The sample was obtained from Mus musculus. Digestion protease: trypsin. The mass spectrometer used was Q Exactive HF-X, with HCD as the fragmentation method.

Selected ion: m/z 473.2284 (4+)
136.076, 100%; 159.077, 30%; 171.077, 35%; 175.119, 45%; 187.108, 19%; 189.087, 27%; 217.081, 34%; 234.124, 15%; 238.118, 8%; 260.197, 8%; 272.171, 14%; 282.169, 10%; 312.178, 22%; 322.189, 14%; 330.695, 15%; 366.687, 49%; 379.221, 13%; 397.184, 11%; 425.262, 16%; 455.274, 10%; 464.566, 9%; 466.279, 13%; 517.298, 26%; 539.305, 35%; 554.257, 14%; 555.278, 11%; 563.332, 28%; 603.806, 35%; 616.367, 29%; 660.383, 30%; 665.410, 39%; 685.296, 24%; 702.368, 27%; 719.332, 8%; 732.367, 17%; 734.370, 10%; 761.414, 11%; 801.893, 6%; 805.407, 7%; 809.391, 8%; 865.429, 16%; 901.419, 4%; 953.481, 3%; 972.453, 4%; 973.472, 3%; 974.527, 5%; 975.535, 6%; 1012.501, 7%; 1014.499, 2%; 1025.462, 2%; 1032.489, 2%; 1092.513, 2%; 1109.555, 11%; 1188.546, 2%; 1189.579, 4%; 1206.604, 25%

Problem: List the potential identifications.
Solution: TDASTAHPPFYYNIHR, 99%

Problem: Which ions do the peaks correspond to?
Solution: 136.08 immonium Y, 175.12 y1+, 603.81 y9++, 539.31 y4+, 217.08 b2+, 159.08 int(AS), 189.09 a2+, 702.37 y5+, 1206.60 y9+, 685.30 int(PFYYN), 312.18 y2+, 865.43 y6+, 425.26 y3+, 554.26 int(YYNI), 397.18 int(STAH), 1109.56 y8+, 555.28 y8++, 1012.50 y7+, 801.89 y13++, 1189.58 y9-NH3+, 1025.46 b10+

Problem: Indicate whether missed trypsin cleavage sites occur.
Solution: It has none.

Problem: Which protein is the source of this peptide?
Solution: tRNA (guanine(27)-N(2))-dimethyltransferase (Trmt1l, A2RSY6), residues 620 to 635.

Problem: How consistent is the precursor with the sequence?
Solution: The computed m/z is 473.2287; the error is therefore -0.6 ppm.

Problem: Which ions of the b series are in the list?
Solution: b2 and b10.